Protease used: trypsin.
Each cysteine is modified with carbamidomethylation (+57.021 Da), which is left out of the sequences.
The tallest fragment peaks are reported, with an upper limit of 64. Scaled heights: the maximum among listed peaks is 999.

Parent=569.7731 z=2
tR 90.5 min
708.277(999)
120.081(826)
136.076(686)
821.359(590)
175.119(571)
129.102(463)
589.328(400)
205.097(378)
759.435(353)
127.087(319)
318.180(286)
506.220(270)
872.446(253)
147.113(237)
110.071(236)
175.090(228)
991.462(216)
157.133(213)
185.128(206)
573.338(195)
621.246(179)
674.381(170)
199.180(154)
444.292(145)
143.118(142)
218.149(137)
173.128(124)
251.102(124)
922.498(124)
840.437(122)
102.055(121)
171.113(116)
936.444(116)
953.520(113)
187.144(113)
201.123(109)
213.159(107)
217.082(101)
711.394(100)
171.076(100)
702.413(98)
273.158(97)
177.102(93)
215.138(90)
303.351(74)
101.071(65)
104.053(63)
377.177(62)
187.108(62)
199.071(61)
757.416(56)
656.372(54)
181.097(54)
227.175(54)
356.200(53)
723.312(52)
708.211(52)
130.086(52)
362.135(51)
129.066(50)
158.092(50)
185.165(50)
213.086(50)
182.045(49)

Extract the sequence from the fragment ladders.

The precursor m/z of 569.7731 at charge 2+ translates to a neutral mass of 1137.532 Da.

With water plus a proton (19.018) as the starting point, the y ladder from the C-terminus reads:
y1 175.119: +156.101 = R
y3 377.177: +202.058 = possibly A + M, or D + S
y4 506.220: +129.043 = E
y5 621.246: +115.026 = D
y6 708.277: +87.031 = S
y7 821.359: +113.082 = L/I
y9 991.462: +170.103 = possibly A + V, or G + L/I
Mass difference, last y ion to MH+: 147.08 = F

The b-ion series, read from the N-terminus, with a start of 1.007 (one proton):
b2 205.097: +204.090 = possibly F + G
b3 318.180: +113.083 = L/I

Across the two ladders, b 205.097 to the complement of y 991.462: 57.01 = G

Partial sequence: FGLLSDE[202.058 Da]R. Leu and Ile weigh the same, so both are written L.

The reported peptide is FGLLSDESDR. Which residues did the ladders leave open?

- SD: calculated 202.059, observed 202.058
Whole peptide: calculated 1137.530 Da, measured 1137.532.

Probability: 0.99
Explained peaks: Imm-E (102.055), Imm-F (120.081), y1-NH3 (158.092), y1 (175.119), a2 (177.102), b2 (205.097), b3 (318.180), y3 (377.177), y4 (506.220), y5 (621.246), y6 (708.277), y7 (821.359), y9 (991.462)